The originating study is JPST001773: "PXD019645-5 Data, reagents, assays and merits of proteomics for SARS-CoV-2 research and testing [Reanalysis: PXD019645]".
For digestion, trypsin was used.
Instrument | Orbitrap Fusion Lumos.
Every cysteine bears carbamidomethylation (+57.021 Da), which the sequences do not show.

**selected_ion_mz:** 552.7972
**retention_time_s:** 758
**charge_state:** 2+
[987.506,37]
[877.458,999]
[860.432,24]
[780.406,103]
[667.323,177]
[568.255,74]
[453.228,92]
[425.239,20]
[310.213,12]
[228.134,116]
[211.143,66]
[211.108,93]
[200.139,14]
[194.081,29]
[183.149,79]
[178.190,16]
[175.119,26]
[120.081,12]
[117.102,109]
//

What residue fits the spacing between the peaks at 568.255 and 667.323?
gap=99.068; residue=valine (V); residue mass=99.068

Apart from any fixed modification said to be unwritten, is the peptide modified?
Negative.

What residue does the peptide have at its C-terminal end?
R, arginine.

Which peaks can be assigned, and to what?
F immonium at 120.081; y1 at 175.119; internal-PL-28 at 183.149; a2 at 200.139; b2-17 at 211.108; internal-PL at 211.143; b2 at 228.134; internal-PLV at 310.213; internal-PLVD at 425.239; y3 at 453.228; y4 at 568.255; y5 at 667.323; y6 at 780.406; y7-17 at 860.432; y7 at 877.458; y8-18 at 987.506

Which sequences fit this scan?
VQPLVDMFR, probability 99%

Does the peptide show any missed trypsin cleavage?
No missed sites.

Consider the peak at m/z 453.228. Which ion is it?
Assignment for m/z 453.228: y3, i.e. the last 3 residues (MFR), charge 1+.